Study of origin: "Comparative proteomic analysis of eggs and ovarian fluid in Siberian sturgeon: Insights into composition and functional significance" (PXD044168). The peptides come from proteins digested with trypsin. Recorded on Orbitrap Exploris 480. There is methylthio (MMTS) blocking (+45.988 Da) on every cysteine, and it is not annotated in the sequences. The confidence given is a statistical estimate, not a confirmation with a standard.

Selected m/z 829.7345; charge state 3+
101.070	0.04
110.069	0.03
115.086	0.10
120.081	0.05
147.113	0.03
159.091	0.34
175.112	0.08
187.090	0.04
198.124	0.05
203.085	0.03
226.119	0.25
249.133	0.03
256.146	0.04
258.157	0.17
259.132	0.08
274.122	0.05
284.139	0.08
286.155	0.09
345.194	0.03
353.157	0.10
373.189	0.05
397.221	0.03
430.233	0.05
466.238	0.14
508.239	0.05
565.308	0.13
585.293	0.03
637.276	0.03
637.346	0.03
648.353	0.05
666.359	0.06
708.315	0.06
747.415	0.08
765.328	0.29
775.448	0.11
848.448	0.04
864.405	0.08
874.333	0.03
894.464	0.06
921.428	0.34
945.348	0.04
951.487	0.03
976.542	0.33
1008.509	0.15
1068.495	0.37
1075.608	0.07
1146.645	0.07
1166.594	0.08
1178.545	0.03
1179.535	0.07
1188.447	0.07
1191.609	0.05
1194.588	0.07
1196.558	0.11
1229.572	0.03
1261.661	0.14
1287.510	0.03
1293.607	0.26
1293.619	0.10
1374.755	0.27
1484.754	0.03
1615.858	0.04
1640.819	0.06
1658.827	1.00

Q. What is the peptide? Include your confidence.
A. TNHLVTVEGGWPQFGVGAEICAR
Chance of being right: 0.99

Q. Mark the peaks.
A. 508.24 y4, 637.28 y5, 708.32 y6, 864.41 y8, 921.43 y9, 1068.50 y10, 1196.56 y11, 1293.61 y12, 353.16 b3, 466.24 b4, 565.31 b5, 666.36 b6, 894.46 b8, 951.49 b9, 1008.51 b10, 1194.59 b11, 1178.55 y11-H2O, 1179.54 y11-NH3, 747.42 b7-H2O, 1166.59 a11, 198.12 internal PQ-CO, 226.12 internal PQ, 256.15 internal WP-CO, 284.14 internal WP, 373.19 internal PQF, 101.07 imm Q, 110.07 imm H, 120.08 imm F, 159.09 imm W